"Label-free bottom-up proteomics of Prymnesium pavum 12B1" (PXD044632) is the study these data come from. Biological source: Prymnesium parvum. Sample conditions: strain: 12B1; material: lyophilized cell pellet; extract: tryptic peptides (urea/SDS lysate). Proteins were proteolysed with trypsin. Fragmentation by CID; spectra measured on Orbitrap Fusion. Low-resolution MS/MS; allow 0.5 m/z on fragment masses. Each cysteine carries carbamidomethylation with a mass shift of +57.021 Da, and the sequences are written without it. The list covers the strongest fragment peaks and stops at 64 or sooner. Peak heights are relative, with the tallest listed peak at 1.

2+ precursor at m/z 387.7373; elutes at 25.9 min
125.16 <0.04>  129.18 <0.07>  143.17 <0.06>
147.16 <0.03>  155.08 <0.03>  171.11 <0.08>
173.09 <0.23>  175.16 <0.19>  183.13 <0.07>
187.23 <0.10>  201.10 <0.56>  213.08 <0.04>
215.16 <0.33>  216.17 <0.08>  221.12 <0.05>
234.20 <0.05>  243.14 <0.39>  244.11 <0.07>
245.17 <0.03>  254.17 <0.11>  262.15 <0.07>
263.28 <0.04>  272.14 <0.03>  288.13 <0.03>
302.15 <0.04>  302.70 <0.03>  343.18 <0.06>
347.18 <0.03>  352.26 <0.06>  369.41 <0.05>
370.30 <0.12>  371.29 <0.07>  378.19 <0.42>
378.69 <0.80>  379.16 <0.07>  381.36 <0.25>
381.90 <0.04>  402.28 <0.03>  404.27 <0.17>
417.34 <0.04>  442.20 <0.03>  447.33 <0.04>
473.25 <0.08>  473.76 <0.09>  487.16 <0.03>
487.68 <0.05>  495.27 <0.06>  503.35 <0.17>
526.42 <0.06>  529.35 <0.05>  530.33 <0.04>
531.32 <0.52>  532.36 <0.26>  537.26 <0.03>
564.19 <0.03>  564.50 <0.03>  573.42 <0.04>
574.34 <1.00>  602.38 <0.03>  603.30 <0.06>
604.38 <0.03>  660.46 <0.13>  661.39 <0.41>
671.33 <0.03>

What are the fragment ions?
147.16,y1
234.20,y2
404.27,y4
503.35,y5
574.34,y6
661.39,y7
201.10,b2
272.14,b3
442.20,b5
183.13,b2-H2O
254.17,b3-H2O
173.09,a2
378.69,p-H2O 2+

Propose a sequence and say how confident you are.
LSAVAVSK - 99%

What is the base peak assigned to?
The peak at m/z 574.34 is y6: the last 6 residues (AVAVSK), charge 1+.

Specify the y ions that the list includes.
y1, y2, y4, y5, y6 and y7.

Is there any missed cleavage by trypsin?
None.

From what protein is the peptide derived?
histidine kinase (AB1Y20_010543, A0AB34JSY6), residues 834 to 841.